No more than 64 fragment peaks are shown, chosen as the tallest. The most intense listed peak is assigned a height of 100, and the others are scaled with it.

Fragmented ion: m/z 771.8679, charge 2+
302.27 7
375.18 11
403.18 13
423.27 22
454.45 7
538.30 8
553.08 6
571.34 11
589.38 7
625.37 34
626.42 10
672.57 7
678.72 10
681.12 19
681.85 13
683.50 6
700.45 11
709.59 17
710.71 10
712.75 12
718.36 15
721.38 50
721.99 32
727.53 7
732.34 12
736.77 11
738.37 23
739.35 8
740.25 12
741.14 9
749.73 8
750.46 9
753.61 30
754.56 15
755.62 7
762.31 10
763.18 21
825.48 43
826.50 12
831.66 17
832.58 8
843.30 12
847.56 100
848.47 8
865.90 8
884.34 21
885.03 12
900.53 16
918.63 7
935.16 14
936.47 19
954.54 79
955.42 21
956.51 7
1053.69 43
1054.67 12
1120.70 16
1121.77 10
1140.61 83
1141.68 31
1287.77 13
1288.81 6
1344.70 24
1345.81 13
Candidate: TPGFSVQ(deam)SISDFEK
Estimated confidence: very strong
Not ruled out: none in contention
Modified residues: deamidation on Q7; Formula: C69H103N15O25; Calculated mass: 1541.7250 Da; Mass error: -2.4 ppm; Matched intensity: 59%; Backbone bonds with an ion: 10 of 13; From protein: Protein AATF (AATF, Q9NY61); Residues the ladder does not order: T1-P2, F12-K14
Explained peaks:
375.18 a4
403.18 b4
423.27 y3
538.30 y4
571.34 b6-H2O
589.38 b6
625.37 y5
626.42 y5 iso1
700.45 b7-H2O
718.36 b7
721.38 y13^2 or y6-NH3
738.37 y6
739.35 y6 iso1
763.18 p-H2O^2
825.48 y7
826.50 y7 iso1
900.53 b9-H2O
918.63 b9
936.47 y8-H2O
954.54 y8
955.42 y8 iso1
1053.69 y9
1054.67 y9 iso1
1120.70 b11
1121.77 b11 iso1
1140.61 y10
1141.68 y10 iso1
1287.77 y11
1288.81 y11 iso1
1344.70 y12
1345.81 y12 iso1

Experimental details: The biological source of the sample is Homo sapiens. Experimental condition: strain: HEK293T; material: cells; treatment: bait: MALAT1-targeting guide RNA; method: CARPID proximity labelling, LC-MS/MS. The peptides result from digestion with trypsin. Expect fragment mass errors of up to 0.5 m/z.